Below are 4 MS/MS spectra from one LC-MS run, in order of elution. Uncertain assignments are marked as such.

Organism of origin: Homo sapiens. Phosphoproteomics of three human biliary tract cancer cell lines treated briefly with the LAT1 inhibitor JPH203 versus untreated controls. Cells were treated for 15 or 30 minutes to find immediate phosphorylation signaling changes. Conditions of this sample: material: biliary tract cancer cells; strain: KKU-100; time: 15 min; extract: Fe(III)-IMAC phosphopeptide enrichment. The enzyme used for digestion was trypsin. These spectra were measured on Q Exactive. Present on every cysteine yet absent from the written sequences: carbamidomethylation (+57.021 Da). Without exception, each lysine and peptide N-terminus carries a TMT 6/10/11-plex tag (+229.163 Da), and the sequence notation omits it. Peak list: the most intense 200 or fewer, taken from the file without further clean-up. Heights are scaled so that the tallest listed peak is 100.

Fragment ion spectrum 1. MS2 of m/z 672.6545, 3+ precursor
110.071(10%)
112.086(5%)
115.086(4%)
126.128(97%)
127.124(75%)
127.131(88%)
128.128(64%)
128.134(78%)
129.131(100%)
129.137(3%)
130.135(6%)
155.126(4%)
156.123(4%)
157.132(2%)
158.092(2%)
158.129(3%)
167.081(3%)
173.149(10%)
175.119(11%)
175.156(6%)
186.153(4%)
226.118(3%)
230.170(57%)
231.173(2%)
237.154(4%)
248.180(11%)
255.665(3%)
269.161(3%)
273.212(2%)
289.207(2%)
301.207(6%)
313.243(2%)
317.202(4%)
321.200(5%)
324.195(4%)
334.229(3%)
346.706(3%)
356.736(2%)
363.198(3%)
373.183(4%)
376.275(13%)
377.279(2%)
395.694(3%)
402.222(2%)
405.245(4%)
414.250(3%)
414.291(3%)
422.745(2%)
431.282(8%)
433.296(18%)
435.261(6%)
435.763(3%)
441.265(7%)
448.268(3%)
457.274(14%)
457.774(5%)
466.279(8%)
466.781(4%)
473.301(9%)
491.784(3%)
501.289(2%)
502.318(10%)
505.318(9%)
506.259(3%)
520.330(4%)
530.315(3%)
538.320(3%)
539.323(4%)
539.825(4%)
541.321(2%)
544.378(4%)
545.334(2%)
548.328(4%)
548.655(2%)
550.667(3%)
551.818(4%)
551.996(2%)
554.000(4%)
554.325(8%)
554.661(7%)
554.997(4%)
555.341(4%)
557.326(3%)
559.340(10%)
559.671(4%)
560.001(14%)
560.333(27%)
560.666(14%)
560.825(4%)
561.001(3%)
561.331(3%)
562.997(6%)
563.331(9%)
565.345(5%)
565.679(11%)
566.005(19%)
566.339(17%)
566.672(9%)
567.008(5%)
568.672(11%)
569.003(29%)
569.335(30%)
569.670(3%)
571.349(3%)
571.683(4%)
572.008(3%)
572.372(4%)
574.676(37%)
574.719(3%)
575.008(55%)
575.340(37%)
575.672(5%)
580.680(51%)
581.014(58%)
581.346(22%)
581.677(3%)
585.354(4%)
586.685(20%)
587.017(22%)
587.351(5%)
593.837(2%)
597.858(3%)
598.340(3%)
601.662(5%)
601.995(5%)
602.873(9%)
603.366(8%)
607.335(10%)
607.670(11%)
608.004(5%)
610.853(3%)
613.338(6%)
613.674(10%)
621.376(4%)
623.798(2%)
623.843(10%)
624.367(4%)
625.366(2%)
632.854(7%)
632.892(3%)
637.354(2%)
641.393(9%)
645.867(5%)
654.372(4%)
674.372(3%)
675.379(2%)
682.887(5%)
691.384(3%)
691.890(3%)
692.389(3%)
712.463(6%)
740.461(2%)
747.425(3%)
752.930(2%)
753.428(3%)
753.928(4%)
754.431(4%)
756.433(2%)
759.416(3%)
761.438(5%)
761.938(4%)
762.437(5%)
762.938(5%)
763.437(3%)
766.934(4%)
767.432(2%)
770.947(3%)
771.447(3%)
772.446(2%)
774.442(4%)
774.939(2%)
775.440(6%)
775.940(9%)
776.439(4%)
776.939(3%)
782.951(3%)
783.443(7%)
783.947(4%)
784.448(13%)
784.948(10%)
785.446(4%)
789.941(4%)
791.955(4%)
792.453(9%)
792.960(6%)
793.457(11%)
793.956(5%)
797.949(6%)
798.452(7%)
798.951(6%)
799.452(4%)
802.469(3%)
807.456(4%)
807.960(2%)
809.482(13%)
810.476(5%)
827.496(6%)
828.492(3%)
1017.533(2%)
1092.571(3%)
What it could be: unassigned

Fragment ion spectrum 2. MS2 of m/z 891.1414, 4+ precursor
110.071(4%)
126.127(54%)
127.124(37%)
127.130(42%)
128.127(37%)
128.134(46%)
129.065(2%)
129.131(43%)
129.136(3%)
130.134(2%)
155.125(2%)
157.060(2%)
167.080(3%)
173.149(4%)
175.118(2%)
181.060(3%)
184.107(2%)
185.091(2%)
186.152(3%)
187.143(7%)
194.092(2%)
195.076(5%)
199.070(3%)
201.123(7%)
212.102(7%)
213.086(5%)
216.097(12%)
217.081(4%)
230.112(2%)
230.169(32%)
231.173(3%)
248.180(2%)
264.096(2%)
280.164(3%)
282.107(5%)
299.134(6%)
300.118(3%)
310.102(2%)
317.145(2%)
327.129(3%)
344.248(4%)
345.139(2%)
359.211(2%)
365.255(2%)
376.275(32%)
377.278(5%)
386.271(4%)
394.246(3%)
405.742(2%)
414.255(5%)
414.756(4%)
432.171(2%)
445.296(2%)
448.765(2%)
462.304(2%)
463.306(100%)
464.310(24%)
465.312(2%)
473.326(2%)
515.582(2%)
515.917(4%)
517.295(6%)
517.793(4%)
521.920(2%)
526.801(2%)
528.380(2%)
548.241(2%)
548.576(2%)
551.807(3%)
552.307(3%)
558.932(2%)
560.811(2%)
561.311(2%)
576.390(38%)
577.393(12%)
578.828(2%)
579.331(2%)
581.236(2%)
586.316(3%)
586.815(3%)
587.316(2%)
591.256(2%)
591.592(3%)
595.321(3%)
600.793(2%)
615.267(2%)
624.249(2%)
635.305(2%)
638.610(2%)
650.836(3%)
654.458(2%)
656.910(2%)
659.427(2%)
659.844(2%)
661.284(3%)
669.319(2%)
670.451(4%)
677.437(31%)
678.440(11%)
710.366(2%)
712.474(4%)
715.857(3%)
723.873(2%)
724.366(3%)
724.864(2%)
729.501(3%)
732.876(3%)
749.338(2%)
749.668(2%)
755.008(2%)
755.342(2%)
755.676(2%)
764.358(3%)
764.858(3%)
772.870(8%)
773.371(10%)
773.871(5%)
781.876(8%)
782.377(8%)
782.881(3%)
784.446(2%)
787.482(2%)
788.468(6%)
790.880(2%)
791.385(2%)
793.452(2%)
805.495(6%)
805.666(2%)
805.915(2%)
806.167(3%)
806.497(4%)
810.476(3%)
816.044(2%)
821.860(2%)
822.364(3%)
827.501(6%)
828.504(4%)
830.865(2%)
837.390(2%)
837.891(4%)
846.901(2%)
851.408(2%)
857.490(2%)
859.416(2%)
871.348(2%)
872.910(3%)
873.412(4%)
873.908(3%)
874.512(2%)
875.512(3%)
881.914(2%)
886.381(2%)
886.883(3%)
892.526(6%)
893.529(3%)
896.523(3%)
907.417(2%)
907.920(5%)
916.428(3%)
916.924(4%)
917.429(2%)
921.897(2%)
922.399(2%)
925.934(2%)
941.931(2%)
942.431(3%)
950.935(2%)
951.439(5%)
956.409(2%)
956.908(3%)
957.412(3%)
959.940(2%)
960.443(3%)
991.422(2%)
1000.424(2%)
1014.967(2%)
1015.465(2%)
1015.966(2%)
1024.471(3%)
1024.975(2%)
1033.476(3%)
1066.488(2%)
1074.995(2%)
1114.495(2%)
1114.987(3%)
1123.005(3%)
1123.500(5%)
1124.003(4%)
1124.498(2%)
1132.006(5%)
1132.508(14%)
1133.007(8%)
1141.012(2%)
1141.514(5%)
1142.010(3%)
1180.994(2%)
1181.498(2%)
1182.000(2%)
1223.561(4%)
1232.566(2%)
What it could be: {"RGLRDS(+79.97)HS(+79.97)SEEDEAS(+79.97)SQTDLSQTISK": "less likely, 15%", "RGLRDS(+79.97)HS(+79.97)S(+79.97)EEDEASSQTDLSQTISK": "less likely, 15%", "RGLRDS(+79.97)HS(+79.97)SEEDEASS(+79.97)QTDLSQTISK": "less likely, 10%", "RGLRDS(+79.97)HS(+79.97)SEEDEASSQTDLS(+79.97)QTISK": "less likely, 10%"}
What each peak is (best match):
| m/z | ion |
|---|---|
| 376.275 | y(1) |
| 463.306 | y(2) |
| 576.390 | y(3) |
| 677.437 | y(4) |
| 805.495 | y(5) |
| 959.940 | y(15)++ |
| 1024.471 | y(16)++ |
| 1132.508 | y(18)++ |
| 386.271 | b(1) |
| 712.474 | b(4) |
| 827.501 | b(5) |
| 414.255 | b(5)++ |
| 445.296 | y(2)-H2O |
| 659.427 | y(4)-H2O |
| 787.482 | y(5)-H2O |
| 788.468 | y(5)-NH3 |
| 394.246 | y(5)-H2O++ |
| 874.512 | y(6)-H2O |
| 552.307 | y(8)-NH3++ |
| 950.935 | y(15)-H2O++ |
| 1123.500 | y(18)-H2O++ |
| 810.476 | b(5)-NH3 |
| 405.742 | b(5)-NH3++ |
| 896.523 | b(6)-H3PO4 |
| 448.765 | b(6)-H3PO4++ |
| 517.295 | b(7)-H3PO4++ |
| 600.793 | b(8)-H3PO4++ |
| 830.865 | b(12)-H3PO4++ |
| 871.348 | b(12)-NH3++ |
| 528.380 | a(3) |
| 886.883 | precursor-NH3++++ |
| 199.070 | int SE-H2O |
| 201.123 | int LS |
| 212.102 | int QT-H2O |
| 216.097 | int SQ |
| 217.081 | int SE |
| 230.112 | int QT |
| 299.134 | int SQT-H2O |
| 317.145 | int SQT |
| 327.129 | int QTD-H2O |
| 345.139 | int QTD |
| 432.171 | int SQTD |
| 110.071 | imm(H) |
| 230.169 | whole tag |
| 126.127 | reporter |
| 127.124 | reporter |
| 127.130 | reporter |
| 128.127 | reporter |
| 128.134 | reporter |
| 129.131 | reporter |
| 129.136 | reporter |
| 130.134 | reporter |
| 231.173 | whole tag 13C |
| 377.278 | y(1) 13C |
| 414.756 | b(5)++ 13C |
| 464.310 | y(2) 13C |
| 465.312 | y(2) 13C2 |
| 517.793 | b(7)-H3PO4++ 13C |
| 577.393 | y(3) 13C |
| 678.440 | y(4) 13C |
| 828.504 | b(5) 13C |
| 951.439 | y(15)-H2O++ 13C |
| 960.443 | y(15)++ 13C |
| 1024.975 | y(16)++ 13C |
| 1124.003 | y(18)-H2O++ 13C |
| 1124.498 | y(18)-H2O++ 13C2 |
| 1133.007 | y(18)++ 13C |

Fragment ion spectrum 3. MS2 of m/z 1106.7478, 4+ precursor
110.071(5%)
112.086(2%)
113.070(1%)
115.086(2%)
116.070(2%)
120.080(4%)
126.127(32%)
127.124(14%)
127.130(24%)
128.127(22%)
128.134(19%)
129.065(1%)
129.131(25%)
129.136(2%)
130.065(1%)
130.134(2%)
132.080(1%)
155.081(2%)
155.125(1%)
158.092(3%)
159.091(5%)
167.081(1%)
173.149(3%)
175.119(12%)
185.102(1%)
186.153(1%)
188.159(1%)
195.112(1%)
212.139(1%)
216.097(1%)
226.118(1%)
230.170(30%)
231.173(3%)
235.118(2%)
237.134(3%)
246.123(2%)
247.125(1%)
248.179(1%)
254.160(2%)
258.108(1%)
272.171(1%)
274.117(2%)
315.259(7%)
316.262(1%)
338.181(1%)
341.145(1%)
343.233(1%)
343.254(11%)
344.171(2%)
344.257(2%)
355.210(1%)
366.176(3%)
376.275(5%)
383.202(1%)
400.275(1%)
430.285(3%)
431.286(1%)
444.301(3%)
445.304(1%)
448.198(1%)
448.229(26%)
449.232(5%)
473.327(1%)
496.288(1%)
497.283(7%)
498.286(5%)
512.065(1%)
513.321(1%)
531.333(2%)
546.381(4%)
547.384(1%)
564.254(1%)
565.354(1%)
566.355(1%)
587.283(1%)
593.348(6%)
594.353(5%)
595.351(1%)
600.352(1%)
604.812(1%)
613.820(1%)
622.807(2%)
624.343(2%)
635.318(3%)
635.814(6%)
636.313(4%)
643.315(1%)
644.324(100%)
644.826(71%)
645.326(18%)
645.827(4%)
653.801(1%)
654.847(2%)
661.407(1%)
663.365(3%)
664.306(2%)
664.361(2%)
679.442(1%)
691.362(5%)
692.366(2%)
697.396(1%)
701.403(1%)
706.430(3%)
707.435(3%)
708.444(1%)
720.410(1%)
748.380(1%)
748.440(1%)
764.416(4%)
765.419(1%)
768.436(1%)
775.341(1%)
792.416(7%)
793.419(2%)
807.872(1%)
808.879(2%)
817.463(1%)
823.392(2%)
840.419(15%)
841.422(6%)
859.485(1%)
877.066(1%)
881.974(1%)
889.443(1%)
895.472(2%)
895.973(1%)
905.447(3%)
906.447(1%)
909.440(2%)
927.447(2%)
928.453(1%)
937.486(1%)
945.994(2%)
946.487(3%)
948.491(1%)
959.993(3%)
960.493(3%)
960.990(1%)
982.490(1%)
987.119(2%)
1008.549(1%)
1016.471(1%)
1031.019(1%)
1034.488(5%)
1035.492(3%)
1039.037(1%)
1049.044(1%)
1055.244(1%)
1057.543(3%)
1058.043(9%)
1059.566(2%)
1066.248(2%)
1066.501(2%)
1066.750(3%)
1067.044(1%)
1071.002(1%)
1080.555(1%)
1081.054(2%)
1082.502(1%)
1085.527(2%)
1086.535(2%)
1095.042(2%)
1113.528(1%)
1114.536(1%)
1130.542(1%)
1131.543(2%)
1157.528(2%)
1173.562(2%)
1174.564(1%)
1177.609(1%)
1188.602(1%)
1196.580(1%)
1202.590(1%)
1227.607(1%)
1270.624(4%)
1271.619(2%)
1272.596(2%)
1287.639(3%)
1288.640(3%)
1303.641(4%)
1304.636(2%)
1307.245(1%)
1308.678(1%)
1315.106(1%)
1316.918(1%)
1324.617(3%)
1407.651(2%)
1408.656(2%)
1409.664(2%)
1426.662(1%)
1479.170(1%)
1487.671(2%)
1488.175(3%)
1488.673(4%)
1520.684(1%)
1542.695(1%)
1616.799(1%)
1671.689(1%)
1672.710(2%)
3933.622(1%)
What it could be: {"LTSCTPGLEDEKEAS(+79.97)ENETDM(+15.99)EDPREIQTDSWR with an M+1 precursor": "about even, 50%", "LTSCTPGLEDEKEASENET(+79.97)DM(+15.99)EDPREIQTDSWR with an M+1 precursor": "about even, 40%", "LTSCTPGLEDEKEASEN(+0.98)ET(+79.97)DM(+15.99)EDPREIQTDSWR": "less likely, 10%"}
What each peak is (best match):
| m/z | ion |
|---|---|
| 175.119 | y(1) |
| 448.229 | y(3) |
| 664.306 | y(5) |
| 905.447 | y(7) |
| 1034.488 | y(8) |
| 1287.639 | y(10) |
| 644.324 | y(10)++ |
| 343.254 | b(1) |
| 444.301 | b(2) |
| 531.333 | b(3) |
| 691.362 | b(4) |
| 792.416 | b(5) |
| 946.487 | b(7) |
| 1059.566 | b(8) |
| 1188.602 | b(9) |
| 1303.641 | b(10) |
| 895.472 | b(12)++ |
| 959.993 | b(13)++ |
| 158.092 | y(1)-NH3 |
| 344.171 | y(2)-NH3 |
| 775.341 | y(6)-NH3 |
| 1016.471 | y(8)-H2O |
| 1173.562 | y(9)-NH3 |
| 587.283 | y(9)-NH3++ |
| 1270.624 | y(10)-NH3 |
| 635.318 | y(10)-H2O++ |
| 635.814 | y(10)-NH3++ |
| 513.321 | b(3)-H2O |
| 315.259 | a(1) |
| 663.365 | a(4) |
| 764.416 | a(5) |
| 155.081 | int PG |
| 246.123 | int SW-CO |
| 254.160 | int PR |
| 274.117 | int SW |
| 383.202 | int PRE |
| 496.288 | int PREI |
| 624.343 | int PREIQ |
| 112.086 | imm(R-NH3) |
| 159.091 | imm(W) |
| 230.170 | whole tag |
| 126.127 | reporter |
| 127.124 | reporter |
| 127.130 | reporter |
| 128.127 | reporter |
| 128.134 | reporter |
| 129.131 | reporter |
| 129.136 | reporter |
| 130.134 | reporter |
| 231.173 | whole tag 13C |
| 316.262 | a(1) 13C |
| 344.257 | b(1) 13C |
| 445.304 | b(2) 13C |
| 449.232 | y(3) 13C |
| 636.313 | y(10)-NH3++ 13C |
| 644.826 | y(10)++ 13C |
| 645.326 | y(10)++ 13C2 |
| 645.827 | y(10)++ 13C3 |
| 692.366 | b(4) 13C |
| 765.419 | a(5) 13C |
| 793.419 | b(5) 13C |
| 895.973 | b(12)++ 13C |
| 906.447 | y(7) 13C |
| 960.493 | b(13)++ 13C |
| 960.990 | b(13)++ 13C2 |
| 1035.492 | y(8) 13C |
| 1174.564 | y(9)-NH3 13C |
| 1271.619 | y(10)-NH3 13C |
| 1288.640 | y(10) 13C |
| 1304.636 | b(10) 13C |

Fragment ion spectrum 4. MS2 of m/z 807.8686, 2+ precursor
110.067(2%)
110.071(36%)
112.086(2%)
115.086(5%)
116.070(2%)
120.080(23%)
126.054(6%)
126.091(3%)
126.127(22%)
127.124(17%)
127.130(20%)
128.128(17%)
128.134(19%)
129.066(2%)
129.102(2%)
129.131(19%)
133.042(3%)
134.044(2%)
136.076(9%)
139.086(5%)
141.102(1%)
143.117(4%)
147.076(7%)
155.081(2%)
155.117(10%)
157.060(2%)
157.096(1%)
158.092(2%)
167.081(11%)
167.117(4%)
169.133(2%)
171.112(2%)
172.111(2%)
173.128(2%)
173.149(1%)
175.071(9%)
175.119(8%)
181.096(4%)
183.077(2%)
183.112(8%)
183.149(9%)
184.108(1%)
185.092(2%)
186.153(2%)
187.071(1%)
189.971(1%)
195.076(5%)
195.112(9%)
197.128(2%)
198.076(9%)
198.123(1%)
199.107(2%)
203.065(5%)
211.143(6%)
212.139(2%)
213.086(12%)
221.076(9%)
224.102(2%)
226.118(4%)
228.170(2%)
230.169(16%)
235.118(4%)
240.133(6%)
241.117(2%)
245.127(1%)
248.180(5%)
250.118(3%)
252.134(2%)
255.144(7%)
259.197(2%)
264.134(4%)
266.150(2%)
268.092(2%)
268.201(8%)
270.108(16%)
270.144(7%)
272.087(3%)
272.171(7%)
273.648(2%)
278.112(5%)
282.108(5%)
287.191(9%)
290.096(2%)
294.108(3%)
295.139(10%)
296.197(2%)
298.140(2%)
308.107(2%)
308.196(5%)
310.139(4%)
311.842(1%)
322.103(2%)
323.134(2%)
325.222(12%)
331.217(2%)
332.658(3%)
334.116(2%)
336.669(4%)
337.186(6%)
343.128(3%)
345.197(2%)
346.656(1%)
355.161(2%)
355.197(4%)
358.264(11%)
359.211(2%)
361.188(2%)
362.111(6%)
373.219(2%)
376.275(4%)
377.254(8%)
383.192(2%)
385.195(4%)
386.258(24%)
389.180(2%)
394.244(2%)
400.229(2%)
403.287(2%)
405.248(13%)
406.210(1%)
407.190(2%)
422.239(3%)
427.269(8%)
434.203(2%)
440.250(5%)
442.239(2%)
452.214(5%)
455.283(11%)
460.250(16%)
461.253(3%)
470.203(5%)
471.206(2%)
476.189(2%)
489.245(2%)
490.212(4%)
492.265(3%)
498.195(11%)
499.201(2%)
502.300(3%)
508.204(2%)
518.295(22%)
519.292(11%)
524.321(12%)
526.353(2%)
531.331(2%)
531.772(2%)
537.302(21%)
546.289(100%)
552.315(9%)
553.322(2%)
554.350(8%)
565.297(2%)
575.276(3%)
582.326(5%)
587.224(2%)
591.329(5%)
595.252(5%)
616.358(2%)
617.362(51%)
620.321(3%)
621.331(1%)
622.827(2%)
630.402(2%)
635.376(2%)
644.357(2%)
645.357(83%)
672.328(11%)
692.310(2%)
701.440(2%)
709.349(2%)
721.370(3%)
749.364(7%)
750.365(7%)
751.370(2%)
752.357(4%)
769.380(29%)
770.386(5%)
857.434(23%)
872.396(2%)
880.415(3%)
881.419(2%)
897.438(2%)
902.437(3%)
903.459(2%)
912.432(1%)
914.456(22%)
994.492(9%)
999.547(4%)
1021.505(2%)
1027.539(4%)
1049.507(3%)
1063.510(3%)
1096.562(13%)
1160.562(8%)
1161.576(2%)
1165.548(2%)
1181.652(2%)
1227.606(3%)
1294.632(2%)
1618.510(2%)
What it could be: {"GVCVPN(+0.98)GLS(+79.97)LSSD": "less likely, 30%"}
What each peak is:
| m/z | ion |
|---|---|
| 134.044 | y(1) |
| 221.076 | y(2) |
| 308.107 | y(3) |
| 287.191 | b(1) |
| 386.258 | b(2) |
| 546.289 | b(3) |
| 645.357 | b(4) |
| 857.434 | b(6) |
| 914.456 | b(7) |
| 1027.539 | b(8) |
| 203.065 | y(2)-H2O |
| 290.096 | y(3)-H2O |
| 490.212 | y(5)-H3PO4 |
| 872.396 | y(9)-H3PO4 |
| 897.438 | b(7)-NH3 |
| 1096.562 | b(9)-H3PO4 |
| 259.197 | a(1) |
| 358.264 | a(2) |
| 518.295 | a(3) |
| 617.362 | a(4) |
| 999.547 | a(8) |
| 270.108 | int PN(+0.98)G |
| 383.192 | int PN(+0.98)GL |
| 133.042 | imm(C(cam)) |
| 230.169 | whole tag |
| 126.127 | reporter |
| 127.124 | reporter |
| 127.130 | reporter |
| 128.128 | reporter |
| 128.134 | reporter |
| 129.131 | reporter |